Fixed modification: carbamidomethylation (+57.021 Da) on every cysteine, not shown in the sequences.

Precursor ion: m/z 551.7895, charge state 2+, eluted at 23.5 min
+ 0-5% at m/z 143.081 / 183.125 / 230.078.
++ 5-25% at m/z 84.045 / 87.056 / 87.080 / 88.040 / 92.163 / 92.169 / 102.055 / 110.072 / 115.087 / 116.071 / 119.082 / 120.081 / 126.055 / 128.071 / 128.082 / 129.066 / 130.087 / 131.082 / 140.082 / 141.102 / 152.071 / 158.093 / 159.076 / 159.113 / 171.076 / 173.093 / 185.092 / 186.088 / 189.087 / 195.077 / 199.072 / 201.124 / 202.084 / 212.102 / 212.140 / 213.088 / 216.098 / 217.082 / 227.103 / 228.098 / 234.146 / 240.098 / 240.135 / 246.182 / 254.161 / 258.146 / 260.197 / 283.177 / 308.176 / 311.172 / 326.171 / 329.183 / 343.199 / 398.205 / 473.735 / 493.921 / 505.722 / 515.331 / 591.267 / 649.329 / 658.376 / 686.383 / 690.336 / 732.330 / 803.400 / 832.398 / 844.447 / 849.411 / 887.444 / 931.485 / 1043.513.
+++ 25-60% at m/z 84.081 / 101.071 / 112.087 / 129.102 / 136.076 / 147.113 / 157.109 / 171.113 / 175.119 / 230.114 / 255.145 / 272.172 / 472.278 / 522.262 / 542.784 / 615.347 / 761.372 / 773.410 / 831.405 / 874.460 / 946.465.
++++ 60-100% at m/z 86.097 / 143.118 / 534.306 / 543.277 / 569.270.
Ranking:
  RPAEDYVPR (confidence 0.99)
Modified residues: none
Error: +7.0 ppm
Cleavages seen: 7 of 8
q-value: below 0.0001
Measured neutral mass: 1101.564 Da
Assigned peaks: imm. E-H2O 84.05, imm. D 88.04, imm. E 102.06, imm. R-NH3 112.09, imm. Y 136.08, y1-H2O 157.11, y1-NH3 158.09, y1 175.12, b2 254.16, y2-NH3 255.15, y2 272.17, b3-NH3 308.18, y8++ 473.74, y4 534.31, parent-H2O++ 542.78, parent-NH3++ 543.28, b5 569.27, y5 649.33, b6 732.33, a7 803.40, b7 831.41, y7 849.41, y8 946.47
Another precursor seems to contribute: TQLAVCQQR [z=2] - b2 230.11, b3 343.20, y4 591.27, y5 690.34, y6 761.37, y7 874.46

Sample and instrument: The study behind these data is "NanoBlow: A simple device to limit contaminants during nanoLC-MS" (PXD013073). This one is from Mus musculus. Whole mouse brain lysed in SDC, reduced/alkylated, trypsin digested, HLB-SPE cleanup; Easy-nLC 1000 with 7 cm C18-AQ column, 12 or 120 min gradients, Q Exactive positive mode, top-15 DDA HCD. Sample details: material: brain tryptic digest; dose: 100 ng peptide injected. Enzyme used for proteolysis: trypsin. The instrument was Q Exactive, and the fragmentation method was HCD.